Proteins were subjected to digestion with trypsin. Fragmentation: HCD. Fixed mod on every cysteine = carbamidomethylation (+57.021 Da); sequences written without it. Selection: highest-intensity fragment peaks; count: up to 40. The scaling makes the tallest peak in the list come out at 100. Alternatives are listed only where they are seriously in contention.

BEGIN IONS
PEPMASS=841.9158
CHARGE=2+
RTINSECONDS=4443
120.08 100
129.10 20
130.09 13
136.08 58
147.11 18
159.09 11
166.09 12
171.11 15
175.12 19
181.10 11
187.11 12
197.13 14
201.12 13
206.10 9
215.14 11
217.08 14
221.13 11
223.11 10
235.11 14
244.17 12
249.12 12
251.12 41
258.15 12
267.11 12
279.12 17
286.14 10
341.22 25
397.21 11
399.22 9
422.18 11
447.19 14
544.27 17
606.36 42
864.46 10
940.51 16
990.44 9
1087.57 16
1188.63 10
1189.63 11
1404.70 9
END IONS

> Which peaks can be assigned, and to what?
147.11 (y1 +K) | 397.21 (y3 +SY) | 544.27 (y4 +F) | 940.51 (y8) | 1087.57 (y9 +F) | 1188.63 (y10 +T) | 1404.70 (y12 +SE) | 279.12 (b2 +MF) | 129.10 (y1-18) | 130.09 (y1-17) | 251.12 (a2) | 197.13 (internal VP) | 201.12 (internal SI) | 217.08 (internal SE) | 221.13 (internal TF-28) | 235.11 (internal FS) | 249.12 (internal TF) | 120.08 (imm(F)) | 136.08 (imm(Y)) | 1189.63 (y10 iso1)

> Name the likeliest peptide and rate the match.
MFSETFVPSIFSYK
Est. probability: 99%
Close rivals: none

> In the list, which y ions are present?
y1, y3, y4, y8, y9, y10 and y12.

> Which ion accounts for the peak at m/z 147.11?
m/z 147.11 is assigned as y1, that is, the last residue (K), charge 1+.

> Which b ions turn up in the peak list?
b2.

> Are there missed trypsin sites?
It has none.